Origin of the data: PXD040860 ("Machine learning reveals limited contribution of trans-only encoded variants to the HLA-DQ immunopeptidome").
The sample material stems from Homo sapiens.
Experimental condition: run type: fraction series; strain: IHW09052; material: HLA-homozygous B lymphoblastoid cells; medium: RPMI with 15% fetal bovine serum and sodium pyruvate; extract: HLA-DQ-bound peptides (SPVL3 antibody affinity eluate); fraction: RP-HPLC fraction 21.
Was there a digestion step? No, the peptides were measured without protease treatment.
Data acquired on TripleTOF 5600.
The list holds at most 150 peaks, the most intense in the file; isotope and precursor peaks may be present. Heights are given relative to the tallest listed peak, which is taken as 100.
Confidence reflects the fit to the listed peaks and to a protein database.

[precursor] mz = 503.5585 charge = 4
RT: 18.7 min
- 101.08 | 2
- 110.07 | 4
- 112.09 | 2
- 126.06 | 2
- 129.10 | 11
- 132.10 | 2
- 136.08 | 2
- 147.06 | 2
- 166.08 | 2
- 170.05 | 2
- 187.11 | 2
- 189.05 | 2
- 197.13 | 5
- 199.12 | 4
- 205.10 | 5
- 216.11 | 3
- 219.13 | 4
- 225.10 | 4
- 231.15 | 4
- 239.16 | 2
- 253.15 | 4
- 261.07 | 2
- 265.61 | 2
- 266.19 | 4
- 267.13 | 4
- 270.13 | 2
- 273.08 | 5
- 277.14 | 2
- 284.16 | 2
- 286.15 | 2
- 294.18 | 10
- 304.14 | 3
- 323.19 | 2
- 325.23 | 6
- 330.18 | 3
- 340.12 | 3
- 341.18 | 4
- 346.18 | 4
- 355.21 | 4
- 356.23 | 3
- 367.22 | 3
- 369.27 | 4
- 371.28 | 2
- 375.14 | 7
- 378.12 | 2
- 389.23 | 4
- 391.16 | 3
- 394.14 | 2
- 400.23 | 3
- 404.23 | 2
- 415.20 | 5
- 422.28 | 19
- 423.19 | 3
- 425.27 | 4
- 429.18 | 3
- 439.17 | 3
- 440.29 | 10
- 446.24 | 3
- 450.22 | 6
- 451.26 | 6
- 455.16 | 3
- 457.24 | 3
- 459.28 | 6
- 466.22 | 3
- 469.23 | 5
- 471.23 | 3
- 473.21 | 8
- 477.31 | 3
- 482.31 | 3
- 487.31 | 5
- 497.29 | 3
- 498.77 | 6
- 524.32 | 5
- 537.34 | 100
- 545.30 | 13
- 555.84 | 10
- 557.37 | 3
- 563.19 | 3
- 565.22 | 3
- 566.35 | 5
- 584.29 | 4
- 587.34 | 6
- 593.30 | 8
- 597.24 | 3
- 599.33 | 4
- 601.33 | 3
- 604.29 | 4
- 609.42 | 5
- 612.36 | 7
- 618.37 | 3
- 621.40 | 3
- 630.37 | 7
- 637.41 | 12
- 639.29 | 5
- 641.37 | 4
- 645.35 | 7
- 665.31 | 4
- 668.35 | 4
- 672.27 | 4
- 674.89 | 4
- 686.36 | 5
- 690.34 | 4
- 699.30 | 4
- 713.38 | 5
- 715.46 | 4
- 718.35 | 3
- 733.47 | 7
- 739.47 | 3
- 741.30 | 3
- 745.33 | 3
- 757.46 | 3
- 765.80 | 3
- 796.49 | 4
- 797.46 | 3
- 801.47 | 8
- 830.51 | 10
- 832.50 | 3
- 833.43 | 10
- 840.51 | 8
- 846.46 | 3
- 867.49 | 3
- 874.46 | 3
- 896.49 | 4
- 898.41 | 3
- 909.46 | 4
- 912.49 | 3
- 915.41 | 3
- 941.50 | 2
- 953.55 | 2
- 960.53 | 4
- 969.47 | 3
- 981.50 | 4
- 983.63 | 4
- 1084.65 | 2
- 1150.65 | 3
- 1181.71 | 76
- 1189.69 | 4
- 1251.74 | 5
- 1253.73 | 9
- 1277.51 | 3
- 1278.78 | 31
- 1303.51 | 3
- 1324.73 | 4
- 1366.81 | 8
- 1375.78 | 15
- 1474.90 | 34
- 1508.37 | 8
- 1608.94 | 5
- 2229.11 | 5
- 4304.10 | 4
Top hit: APKQVIKPTFAPPVPPVKP
Certainty: 90%
Other possibilities: none close
Modified residues: none | Backbone bonds with an ion: 9 of 18 | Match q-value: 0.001 | From protein: Disintegrin and metalloproteinase domain-containing protein 8 (ADAM8, P78325) | Location: 770-788 | Organism: Homo sapiens
Marked peaks:
mz,ion
325.23,y3-H2O
356.23,int KQV
422.28,y4-H2O
440.29,y4
459.28,b13(3+)
482.31,b9(2+)
524.32,b5
537.34,y5
555.84,b10(2+)
637.41,b6
733.47,y7
830.51,y8
1181.71,b11
1278.78,b12
1474.90,b14